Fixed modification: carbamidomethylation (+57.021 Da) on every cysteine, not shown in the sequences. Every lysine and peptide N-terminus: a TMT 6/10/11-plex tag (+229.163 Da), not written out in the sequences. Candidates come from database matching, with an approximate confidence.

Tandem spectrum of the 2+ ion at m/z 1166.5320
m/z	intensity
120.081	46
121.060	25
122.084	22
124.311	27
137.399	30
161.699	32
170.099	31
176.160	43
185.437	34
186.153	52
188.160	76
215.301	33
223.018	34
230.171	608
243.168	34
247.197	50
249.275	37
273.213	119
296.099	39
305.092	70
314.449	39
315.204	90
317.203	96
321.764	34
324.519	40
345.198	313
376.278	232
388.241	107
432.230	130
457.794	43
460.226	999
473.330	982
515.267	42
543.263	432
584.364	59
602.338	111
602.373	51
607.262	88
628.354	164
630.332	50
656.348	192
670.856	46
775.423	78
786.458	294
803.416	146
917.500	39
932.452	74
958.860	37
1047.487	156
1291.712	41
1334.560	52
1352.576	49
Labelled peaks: immonium F = 120.08 | whole tag = 230.17 | internal-CGS = 305.09 | a1 = 317.20 | b1 = 345.20 | y1 = 376.28 | a2 = 432.23 | b2 = 460.23 | y2 = 473.33 | b3-64 = 543.26 | y3-18 = 584.36 | y3 = 602.37 | b3 = 607.26 | b4-64 = 656.35 | y5 = 786.46 | b5-64 = 803.42 | y6 = 917.50 | b7-64 = 1047.49
Proposed peptide: DDM[+15.9949]IFEDCGSMPSEPK
How sure: 99%
Monoisotopic mass: 2331.0475 Da
Precursor error: +0.8 ppm
Share of listed intensity explained: 73%
Bond coverage: 8 of 15
Protein: Sodium/potassium-transporting ATPase subunit beta-1 (Atp1b1, P07340)

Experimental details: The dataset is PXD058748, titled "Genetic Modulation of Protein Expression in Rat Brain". Species: Rattus norvegicus. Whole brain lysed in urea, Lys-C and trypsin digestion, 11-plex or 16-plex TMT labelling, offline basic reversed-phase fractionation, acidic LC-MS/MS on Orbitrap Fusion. Recorded for this sample: material: whole brain. Digested with trypsin. The mass spectrometer used was Orbitrap Fusion, with HCD as the fragmentation method.